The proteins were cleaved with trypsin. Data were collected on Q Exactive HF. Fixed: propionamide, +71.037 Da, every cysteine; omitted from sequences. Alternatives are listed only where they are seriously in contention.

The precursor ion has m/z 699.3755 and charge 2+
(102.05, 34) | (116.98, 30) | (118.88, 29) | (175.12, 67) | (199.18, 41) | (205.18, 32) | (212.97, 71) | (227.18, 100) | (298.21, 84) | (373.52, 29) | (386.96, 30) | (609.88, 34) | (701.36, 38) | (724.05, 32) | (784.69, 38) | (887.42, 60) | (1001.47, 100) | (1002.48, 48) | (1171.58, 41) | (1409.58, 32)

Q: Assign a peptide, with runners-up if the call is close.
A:
  LLAVNGEQAQQAR (confidence 0.99)

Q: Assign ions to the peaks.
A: 102.05 -> immonium E; 175.12 -> y1; 199.18 -> a2; 227.18 -> b2; 298.21 -> b3; 701.36 -> y6; 887.42 -> y8; 1001.47 -> y9; 1171.58 -> y11

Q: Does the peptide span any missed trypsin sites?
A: Zero missed sites.

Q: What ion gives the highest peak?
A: m/z: 1001.47 | Ion: y9 | Description: the last 9 residues (NGEQAQQAR), charge 1+

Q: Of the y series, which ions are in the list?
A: y1, y6, y8, y9 and y11.

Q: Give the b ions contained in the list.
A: b2 and b3.